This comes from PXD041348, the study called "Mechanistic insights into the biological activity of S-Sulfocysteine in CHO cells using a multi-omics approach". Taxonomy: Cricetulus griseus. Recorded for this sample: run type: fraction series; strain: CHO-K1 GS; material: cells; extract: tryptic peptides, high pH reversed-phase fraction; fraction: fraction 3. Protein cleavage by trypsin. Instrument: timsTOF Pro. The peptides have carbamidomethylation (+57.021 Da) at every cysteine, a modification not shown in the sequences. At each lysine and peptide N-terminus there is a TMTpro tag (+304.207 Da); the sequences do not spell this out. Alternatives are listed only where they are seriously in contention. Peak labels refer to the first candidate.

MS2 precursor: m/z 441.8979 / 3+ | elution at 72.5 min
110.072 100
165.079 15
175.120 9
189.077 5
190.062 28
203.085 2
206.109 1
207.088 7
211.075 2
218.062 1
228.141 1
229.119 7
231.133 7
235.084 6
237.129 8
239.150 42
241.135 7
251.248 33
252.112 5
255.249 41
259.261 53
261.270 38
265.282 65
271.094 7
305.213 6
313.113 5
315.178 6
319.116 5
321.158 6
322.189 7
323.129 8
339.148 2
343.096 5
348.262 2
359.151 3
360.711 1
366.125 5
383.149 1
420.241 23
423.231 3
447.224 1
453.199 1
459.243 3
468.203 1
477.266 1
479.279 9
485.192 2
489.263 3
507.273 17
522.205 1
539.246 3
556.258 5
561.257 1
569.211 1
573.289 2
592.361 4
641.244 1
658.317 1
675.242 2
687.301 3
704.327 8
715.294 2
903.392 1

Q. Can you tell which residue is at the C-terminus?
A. Residue: arginine (R).

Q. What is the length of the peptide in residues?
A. Its length is 8 residues.

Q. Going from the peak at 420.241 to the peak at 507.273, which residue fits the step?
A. The separation is 87.032, consistent with serine (S) at residue mass 87.032.

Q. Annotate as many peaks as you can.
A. 175.120 y(1); 322.189 y(2); 459.243 y(3); 573.289 y(4); 704.327 y(5); 420.241 b(1); 507.273 b(2); 556.258 y(4)-17; 687.301 y(5)-17; 489.263 b(2)-18; 479.279 a(2); 592.361 a(3); 383.149 internal-MNH; 110.072 immonium H; 305.213 intact tag

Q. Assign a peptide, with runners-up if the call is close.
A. DSIMNHFR, 99%

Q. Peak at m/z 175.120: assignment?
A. The peak at m/z 175.120 is y(1): the last residue (R), charge 1+.